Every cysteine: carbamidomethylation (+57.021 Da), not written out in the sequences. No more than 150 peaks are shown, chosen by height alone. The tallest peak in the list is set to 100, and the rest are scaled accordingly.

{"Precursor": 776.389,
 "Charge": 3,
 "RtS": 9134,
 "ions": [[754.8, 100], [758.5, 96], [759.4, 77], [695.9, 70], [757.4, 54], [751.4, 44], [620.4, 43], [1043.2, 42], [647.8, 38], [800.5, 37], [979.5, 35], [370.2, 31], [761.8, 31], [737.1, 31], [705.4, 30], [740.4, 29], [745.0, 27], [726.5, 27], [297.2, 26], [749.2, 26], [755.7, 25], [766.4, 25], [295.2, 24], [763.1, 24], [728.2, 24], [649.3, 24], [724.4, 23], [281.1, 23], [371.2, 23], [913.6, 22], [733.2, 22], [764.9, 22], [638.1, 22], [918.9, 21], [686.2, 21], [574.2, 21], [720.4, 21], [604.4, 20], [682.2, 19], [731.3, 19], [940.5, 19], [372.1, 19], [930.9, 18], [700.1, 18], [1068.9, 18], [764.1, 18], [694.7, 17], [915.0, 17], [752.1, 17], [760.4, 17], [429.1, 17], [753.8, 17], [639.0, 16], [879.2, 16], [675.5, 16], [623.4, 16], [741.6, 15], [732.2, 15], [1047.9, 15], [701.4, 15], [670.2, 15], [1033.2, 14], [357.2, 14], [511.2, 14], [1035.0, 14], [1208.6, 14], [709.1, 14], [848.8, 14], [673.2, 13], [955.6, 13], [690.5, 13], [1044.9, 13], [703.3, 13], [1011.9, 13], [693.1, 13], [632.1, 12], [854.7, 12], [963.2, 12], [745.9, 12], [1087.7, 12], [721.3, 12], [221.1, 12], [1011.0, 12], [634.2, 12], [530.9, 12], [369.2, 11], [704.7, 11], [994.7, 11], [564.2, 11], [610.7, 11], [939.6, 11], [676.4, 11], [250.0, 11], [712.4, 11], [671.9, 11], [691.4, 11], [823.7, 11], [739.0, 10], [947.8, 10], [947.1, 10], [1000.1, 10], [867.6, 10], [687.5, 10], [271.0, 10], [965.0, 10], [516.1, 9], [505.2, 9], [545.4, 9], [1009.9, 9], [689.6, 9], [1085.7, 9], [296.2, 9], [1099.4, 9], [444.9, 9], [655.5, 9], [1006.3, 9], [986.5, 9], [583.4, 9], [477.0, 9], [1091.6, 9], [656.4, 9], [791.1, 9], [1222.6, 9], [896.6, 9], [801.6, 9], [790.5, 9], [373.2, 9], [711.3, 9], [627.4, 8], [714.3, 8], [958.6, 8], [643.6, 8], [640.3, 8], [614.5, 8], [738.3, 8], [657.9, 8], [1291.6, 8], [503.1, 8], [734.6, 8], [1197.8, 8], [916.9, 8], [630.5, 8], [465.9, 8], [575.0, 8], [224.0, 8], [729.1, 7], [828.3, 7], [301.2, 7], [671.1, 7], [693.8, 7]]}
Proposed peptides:
1. LQGAHLTSILSHEEQ(+0.98)M(+15.99)FVNR [30%]
2. LQGAHLTSILSHEEQM(+15.99)FVNR at M+1 [15%]
3. anything else [55%]
Neutral mass: 2326.145 Da
Assignments, taking the likeliest candidate: 224.0 (b2-H2O); 370.2 (b4); 620.4 (b6); 682.2 (y5); 940.5 (y7); 979.5 (y16++); 1043.2 (y18++)

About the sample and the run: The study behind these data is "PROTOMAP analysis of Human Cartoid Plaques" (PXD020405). The sample material stems from Homo sapiens. The study compares the proteome of ruptured (ulcerated) regions of human carotid atherosclerotic plaques with stable plaque tissue from the same specimens, using the PROTOMAP approach. Sample details: material: carotid atherosclerotic plaque tissue; clinical group: carotid atherosclerosis; method: SDS-PAGE in-gel tryptic digest, label-free LC-MS/MS; fraction: gel band 2. The protease used was trypsin. Spectra were acquired by CID fragmentation. Fragment masses are of low resolution, good to about 0.5 m/z.